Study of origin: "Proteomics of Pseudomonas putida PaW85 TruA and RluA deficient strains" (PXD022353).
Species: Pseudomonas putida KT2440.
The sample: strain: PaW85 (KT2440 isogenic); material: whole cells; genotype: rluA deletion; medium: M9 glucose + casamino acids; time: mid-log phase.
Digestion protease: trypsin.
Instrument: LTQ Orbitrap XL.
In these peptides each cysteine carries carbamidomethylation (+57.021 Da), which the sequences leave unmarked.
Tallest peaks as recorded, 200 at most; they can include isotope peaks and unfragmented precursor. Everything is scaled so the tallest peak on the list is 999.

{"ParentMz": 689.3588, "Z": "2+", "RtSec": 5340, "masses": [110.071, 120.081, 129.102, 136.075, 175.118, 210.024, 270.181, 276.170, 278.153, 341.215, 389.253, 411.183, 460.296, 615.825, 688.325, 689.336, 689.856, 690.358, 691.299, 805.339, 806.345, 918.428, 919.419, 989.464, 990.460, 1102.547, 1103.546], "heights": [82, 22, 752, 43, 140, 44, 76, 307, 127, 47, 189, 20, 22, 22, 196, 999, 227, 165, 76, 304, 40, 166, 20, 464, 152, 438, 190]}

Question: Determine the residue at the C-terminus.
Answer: It is arginine (R).

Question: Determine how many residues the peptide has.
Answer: Length: 12 residues.

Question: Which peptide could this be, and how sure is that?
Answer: FKIAINGSQEDR
Reliability: 99%

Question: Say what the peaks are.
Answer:
175.12 y1
691.30 y6
805.34 y7
918.43 y8
989.46 y9
1102.55 y10
615.83 y11++
276.17 b2
389.25 b3
460.30 b4
120.08 immonium F
806.35 y7 isotope
990.46 y9 isotope
1103.55 y10 isotope

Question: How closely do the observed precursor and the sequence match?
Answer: Calculated m/z: 689.3597; error: -1.3 ppm.

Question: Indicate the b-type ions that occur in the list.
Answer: b2, b3 and b4.

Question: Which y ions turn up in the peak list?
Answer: y1, y6, y7, y8, y9, y10 and y11.